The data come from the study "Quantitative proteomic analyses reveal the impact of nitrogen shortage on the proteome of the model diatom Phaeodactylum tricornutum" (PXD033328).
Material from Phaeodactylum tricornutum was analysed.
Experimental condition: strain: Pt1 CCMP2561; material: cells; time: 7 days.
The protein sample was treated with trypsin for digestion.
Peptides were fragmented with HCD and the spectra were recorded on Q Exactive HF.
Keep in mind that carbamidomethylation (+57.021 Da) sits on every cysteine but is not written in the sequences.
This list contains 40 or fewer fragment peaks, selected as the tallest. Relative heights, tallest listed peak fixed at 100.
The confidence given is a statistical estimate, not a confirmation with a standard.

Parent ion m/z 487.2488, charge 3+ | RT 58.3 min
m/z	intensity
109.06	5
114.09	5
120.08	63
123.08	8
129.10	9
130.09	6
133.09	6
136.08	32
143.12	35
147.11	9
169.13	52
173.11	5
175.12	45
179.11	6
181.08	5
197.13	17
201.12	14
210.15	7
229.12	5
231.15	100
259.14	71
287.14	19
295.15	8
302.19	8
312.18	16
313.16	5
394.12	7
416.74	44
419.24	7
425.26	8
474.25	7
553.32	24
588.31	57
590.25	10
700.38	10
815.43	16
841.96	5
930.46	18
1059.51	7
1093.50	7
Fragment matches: 175.12 y1 +R | 312.18 y2 +H | 425.26 y3 +L | 553.32 y5 +GA | 700.38 y6 +F | 815.43 y7 +D | 930.46 y8 +D | 1093.50 y9 +Y | 295.15 y2-17 | 143.12 a2 | 394.12 int YDD | 590.25 int PVYDD | 120.08 imm F | 136.08 imm Y
Best candidate: AVPVYDDFGALHR
Confidence: 99%
Mods: none; Calculated mass: 1458.7256 Da; Mass error: -0.7 ppm; Intensity explained: 38%; Bonds covered: 8 of 12; Residues the ladder does not order: A1-V4, G9-A10